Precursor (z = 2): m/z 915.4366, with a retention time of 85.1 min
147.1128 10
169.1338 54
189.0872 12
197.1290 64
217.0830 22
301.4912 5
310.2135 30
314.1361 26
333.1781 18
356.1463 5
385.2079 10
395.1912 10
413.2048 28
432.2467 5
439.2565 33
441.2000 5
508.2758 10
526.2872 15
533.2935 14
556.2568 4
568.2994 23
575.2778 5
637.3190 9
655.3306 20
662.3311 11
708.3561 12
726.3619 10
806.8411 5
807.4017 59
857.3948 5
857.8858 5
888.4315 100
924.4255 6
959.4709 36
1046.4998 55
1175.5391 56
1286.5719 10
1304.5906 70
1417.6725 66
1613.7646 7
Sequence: SEPVLEESAPEETVE[Carbamidomethyl]K
Reliability: 85%
Modified residues: carbamidomethylation on E15; Calculated mass: 1828.8578 Da; Mass error: +0.5 ppm; Intensity explained: 93%; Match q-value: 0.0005; Precursor neutral mass: 1828.859 Da; Order taken from the database: S1-E2, P10-E11
Assignments: y1 147.1128 | internal PV-28 169.1338 | a2 189.0872 | internal PV 197.1290 | b2 217.0830 | internal PVL 310.2135 | b3 314.1361 | y2 333.1781 | internal PEE 356.1463 | a4 385.2079 | b4-18 395.1912 | b4 413.2048 | y3 432.2467 | internal EPVL 439.2565 | b5-18 508.2758 | b5 526.2872 | y4 533.2935 | internal PVLEE 568.2994 | b6-18 637.3190 | b6 655.3306 | y5 662.3311 | y14^2+ 807.4017 | y7 888.4315 | b9-18 924.4255 | y8 959.4709 | y9 1046.4998 | y10 1175.5391 | y11-18 1286.5719 | y11 1304.5906 | y12 1417.6725

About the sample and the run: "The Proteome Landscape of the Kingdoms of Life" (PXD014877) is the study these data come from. Experimental condition: organism: Gallus gallus; fraction: high-pH fraction 7. Enzymatic digestion was performed using trypsin. Acquisition: HCD on Q Exactive.